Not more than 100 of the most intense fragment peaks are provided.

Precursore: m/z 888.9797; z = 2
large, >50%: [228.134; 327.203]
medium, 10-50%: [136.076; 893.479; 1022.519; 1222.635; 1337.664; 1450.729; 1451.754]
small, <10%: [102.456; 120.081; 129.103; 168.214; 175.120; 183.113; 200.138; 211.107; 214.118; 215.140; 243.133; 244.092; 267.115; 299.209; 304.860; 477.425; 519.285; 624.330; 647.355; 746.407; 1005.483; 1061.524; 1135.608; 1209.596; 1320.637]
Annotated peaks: 519.285 (y4); 647.355 (y5); 746.407 (y6); 893.479 (y7); 1022.519 (y8); 1135.608 (y9); 1222.635 (y10); 1337.664 (y11); 1450.729 (y12); 228.134 (b2); 327.203 (b3); 129.103 (y1-H2O); 1005.483 (y8-NH3); 1320.637 (y11-NH3); 211.107 (b2-NH3); 624.330 (b6-H2O); 200.138 (a2); 299.209 (a3); 214.118 (internal NV); 215.140 (internal IE-CO); 243.133 (internal IE); 120.081 (imm(F))
Putative peptide: LNVLDSIEFVQSERK 0.99
Modifications: none
Error: +1.7 ppm
Share of listed intensity explained: 87%
Source protein: Phenylalanine--tRNA ligase beta subunit (pheT, P17922)
Species: Bacillus subtilis
Measured neutral mass: 1775.945 Da
Order not shown by the fragments: L1-N2, S12-K15

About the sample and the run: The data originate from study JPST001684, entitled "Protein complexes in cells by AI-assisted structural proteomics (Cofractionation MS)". Sample from Bacillus subtilis subsp. subtilis str. 168. Experimental condition: strain: 168. Digestion protease: trypsin. Instrument for these spectra: Q Exactive.